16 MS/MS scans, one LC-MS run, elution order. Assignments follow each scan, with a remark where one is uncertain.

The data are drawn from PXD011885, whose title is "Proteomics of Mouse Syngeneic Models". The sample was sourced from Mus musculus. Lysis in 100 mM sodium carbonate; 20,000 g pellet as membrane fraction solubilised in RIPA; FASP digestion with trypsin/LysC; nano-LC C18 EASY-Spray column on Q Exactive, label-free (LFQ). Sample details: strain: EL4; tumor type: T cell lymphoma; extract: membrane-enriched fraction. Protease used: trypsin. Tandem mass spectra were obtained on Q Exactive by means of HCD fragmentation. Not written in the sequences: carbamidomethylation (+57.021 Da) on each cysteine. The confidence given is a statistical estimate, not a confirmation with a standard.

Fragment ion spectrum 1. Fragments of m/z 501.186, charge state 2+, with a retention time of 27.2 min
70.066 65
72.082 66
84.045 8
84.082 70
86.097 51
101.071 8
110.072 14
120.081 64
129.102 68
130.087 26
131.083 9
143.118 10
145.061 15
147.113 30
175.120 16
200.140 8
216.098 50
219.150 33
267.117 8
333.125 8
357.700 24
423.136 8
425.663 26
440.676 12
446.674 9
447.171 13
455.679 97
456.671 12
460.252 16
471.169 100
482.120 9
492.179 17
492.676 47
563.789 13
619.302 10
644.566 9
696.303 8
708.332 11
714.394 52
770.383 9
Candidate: unknown

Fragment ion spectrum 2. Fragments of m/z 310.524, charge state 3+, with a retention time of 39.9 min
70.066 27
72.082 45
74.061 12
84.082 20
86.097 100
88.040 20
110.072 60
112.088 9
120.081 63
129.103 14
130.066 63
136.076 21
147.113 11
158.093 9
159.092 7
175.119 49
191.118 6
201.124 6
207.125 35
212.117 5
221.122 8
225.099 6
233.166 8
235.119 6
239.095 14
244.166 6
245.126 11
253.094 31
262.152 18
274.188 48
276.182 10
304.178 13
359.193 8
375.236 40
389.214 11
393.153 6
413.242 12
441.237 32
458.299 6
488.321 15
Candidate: no peptide assigned

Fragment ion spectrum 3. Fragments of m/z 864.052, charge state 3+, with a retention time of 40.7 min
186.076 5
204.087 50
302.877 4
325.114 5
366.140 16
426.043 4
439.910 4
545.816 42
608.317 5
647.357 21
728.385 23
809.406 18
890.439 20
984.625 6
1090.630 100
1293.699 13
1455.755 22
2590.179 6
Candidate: not identified

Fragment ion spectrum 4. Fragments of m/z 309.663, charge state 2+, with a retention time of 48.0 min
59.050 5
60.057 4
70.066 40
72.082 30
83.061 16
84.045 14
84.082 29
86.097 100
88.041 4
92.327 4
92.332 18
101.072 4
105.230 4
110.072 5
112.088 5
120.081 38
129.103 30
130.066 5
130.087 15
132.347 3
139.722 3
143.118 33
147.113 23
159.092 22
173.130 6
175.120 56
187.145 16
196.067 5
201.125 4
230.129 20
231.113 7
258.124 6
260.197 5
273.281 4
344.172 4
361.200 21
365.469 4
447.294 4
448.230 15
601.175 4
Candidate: unidentified

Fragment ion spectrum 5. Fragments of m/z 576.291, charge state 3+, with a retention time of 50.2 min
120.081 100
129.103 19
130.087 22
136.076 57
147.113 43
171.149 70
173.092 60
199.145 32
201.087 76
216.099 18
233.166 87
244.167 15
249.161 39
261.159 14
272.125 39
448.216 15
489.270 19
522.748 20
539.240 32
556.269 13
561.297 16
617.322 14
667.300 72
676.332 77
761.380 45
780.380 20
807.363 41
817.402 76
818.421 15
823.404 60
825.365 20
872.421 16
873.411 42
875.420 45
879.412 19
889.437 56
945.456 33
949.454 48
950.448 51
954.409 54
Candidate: no reliable match
A peptide near this m/z would explain some peaks: HLCQQLQAEQAAAEK (3+), giving 147.113 y1; 489.270 y5; 539.240 b4; 617.322 y6; 667.300 b5; 780.380 b6; 817.402 y8

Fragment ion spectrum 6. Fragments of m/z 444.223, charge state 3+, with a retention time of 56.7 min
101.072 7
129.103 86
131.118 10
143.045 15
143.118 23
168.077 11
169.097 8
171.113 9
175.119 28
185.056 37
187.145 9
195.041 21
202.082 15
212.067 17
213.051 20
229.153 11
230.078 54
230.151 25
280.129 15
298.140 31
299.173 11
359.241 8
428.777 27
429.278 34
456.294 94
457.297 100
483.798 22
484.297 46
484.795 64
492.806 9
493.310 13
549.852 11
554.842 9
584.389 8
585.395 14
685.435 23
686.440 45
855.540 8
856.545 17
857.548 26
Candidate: unknown

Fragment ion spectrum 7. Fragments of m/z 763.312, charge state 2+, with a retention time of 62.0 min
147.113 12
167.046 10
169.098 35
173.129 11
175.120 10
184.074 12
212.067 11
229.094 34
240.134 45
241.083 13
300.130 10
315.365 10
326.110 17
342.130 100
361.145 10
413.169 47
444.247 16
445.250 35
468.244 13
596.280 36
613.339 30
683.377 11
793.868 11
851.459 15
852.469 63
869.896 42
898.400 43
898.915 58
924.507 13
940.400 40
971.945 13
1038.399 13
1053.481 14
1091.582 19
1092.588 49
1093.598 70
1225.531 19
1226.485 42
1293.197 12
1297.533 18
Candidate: unknown

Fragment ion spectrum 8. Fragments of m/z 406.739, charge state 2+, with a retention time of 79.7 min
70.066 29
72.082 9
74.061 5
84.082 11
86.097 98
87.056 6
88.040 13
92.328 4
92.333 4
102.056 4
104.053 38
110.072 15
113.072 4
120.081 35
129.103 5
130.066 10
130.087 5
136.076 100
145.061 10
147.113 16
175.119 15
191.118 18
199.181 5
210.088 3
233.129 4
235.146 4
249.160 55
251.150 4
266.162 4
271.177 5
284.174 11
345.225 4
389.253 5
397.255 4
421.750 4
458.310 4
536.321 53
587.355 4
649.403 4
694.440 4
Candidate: unidentified

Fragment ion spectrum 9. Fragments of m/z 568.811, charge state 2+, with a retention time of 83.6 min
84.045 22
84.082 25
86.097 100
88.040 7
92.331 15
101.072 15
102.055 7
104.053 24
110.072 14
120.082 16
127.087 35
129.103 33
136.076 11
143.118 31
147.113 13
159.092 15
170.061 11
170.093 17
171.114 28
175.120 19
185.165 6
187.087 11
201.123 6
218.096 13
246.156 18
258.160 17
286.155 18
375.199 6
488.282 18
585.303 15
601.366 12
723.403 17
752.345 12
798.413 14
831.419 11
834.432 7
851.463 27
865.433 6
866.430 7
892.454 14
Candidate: VWQINTTFK (65%)
Ions assigned: 147.113 y1; 723.403 y6; 851.463 y7; 286.155 b2; 129.103 y1-H2O; 834.432 y7-NH3; 258.160 a2; 84.045 imm Q-NH3; 84.082 imm K-NH3; 86.097 imm L/I; 101.072 imm Q; 120.082 imm F; 159.092 imm W

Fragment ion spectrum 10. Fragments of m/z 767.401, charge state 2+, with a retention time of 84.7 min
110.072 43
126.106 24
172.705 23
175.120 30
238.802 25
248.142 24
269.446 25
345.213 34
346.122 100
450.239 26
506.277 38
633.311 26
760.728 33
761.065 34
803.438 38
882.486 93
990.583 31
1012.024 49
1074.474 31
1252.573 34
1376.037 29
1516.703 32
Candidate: unidentified

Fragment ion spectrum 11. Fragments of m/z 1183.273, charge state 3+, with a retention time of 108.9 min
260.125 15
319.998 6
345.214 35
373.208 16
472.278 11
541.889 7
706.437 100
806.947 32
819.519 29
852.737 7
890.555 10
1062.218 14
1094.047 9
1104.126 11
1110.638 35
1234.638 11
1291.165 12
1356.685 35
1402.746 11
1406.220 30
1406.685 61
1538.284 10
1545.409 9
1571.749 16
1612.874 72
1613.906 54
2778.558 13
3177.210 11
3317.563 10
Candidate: no reliable match

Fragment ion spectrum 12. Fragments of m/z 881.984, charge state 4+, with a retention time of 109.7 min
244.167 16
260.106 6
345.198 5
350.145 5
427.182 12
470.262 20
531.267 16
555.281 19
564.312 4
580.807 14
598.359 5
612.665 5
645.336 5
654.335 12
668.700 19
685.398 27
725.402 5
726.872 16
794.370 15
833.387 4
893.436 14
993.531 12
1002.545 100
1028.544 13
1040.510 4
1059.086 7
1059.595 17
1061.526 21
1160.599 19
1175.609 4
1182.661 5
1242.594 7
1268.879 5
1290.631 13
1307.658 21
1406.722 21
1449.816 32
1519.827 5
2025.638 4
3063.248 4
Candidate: not identified

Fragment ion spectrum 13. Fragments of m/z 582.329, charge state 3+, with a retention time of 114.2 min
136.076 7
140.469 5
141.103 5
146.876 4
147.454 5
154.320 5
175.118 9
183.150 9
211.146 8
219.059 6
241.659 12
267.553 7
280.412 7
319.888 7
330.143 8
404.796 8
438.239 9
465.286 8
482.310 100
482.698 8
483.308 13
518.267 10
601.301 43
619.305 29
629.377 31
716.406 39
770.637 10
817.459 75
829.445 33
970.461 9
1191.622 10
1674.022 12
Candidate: TPAVSYPLVTSFPPLR (90%)
Modifications: none
Taxon: Mus musculus
Order taken from the database: T1-Y6, P7-L8, P13-L15
Ions assigned: 175.118 y1; 482.310 y4; 241.659 y4^2; 629.377 y5; 716.406 y6; 817.459 y7; 619.305 b6; 829.445 b8; 465.286 y4-NH3; 438.239 b5-H2O; 601.301 b6-H2O; 183.150 int PL-CO; 211.146 int PL; 136.076 imm Y

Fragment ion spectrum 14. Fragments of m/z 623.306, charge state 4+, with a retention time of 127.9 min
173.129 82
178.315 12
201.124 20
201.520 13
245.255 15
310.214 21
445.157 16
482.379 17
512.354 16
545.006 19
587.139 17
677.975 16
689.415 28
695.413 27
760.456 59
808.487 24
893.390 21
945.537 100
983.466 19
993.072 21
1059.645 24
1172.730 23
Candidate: unidentified

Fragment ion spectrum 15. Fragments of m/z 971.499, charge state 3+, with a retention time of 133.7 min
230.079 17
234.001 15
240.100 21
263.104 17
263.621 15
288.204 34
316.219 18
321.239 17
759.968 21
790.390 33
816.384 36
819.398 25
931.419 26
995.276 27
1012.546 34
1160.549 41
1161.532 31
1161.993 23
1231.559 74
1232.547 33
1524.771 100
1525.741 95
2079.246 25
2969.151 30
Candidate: none found

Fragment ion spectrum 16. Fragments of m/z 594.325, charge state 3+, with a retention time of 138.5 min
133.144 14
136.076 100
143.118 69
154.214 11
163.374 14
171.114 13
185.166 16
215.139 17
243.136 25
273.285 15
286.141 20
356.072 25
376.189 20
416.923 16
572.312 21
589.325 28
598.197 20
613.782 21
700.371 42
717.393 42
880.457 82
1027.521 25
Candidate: GLLELVEFYQQNSLK (90%)
Modifications: none
Taxon: Mus musculus
Order taken from the database: G1-L2, L3-E7, Q10-K15
Ions assigned: 717.393 y6; 880.457 y7; 1027.521 y8; 171.114 b2; 572.312 y5-NH3; 700.371 y6-NH3; 143.118 a2; 215.139 int LE-CO; 243.136 int LE; 376.189 int VEF; 136.076 imm Y